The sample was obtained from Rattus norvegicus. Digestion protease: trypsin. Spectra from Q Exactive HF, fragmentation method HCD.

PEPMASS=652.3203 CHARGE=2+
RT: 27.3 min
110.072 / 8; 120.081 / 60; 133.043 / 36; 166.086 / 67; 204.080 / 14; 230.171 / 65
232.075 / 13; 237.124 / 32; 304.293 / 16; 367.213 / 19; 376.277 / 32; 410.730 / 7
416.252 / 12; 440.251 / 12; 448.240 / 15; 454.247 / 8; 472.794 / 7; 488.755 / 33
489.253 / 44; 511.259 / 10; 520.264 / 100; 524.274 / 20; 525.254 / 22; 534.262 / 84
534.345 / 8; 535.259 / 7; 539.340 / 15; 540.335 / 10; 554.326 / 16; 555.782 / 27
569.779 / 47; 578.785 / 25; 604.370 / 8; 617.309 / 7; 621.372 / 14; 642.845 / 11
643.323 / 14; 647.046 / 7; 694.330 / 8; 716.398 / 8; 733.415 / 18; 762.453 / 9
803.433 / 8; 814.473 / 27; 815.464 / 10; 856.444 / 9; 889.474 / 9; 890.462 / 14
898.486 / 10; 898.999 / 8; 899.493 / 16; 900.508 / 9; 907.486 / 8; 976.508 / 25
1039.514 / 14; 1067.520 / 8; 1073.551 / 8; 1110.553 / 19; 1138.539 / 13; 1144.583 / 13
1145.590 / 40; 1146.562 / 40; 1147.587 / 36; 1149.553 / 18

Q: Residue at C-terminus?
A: It is phenylalanine (F).

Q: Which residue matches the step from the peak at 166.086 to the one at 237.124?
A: Between the peaks lies a gap of 71.038, matching alanine (A), for which the residue mass is 71.037.

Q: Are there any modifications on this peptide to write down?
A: Yes, it has a TMT 6/10/11-plex tag on the N-terminus and carbamidomethylation on C7.

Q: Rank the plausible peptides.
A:
* (tmt)-RFAESSC(cam)AF	secure, 99%

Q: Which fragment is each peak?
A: 120.081 = immonium F | 133.043 = immonium C(cam) | 166.086 = y1 | 230.171 = whole tag | 237.124 = y2 | 367.213 = b4++ | 410.730 = b5++ | 454.247 = b6++ | 525.254 = b7-H2O++ | 534.262 = b7++ | 569.779 = b8++ | 716.398 = b4-NH3 | 733.415 = b4 | 803.433 = b5-NH3 | 889.474 = b6-H2O | 890.462 = b6-NH3 | 907.486 = b6 | 1039.514 = a7 | 1067.520 = b7

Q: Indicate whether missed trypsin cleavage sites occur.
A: Count: 1. Location: after R1.

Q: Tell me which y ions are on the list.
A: y1 and y2.

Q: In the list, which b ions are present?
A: b4, b5, b6, b7 and b8.

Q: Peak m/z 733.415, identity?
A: That's b4 at m/z 733.415, in other words the first 4 residues (RFAE), charge 1+.